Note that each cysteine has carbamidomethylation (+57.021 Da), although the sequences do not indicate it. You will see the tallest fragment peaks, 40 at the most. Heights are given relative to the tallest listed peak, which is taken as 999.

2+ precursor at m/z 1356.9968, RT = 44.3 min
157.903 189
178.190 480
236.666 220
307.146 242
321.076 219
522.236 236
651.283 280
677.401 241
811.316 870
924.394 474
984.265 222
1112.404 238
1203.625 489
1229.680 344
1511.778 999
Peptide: GVCDCCDGTDEYNSGVICENTCK (0.60)
Peak assignments:
157.903 189 n/a
178.190 480 n/a
236.666 220 n/a
307.146 242 y2
321.076 219 n/a
522.236 236 y4
651.283 280 y5
677.401 241 n/a
811.316 870 y6
924.394 474 y7
984.265 222 n/a
1112.404 238 n/a
1203.625 489 n/a
1229.680 344 n/a
1511.778 999 n/a

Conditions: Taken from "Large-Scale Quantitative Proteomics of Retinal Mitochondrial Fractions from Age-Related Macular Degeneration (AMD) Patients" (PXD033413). Species of origin: Homo sapiens. Conditions of this sample: material: retinal pigment epithelium, organelle-enriched fraction; clinical group: early AMD (Minnesota Grading System stage 2). enzyme=trypsin. Mass spectrometer used: Orbitrap Fusion Lumos.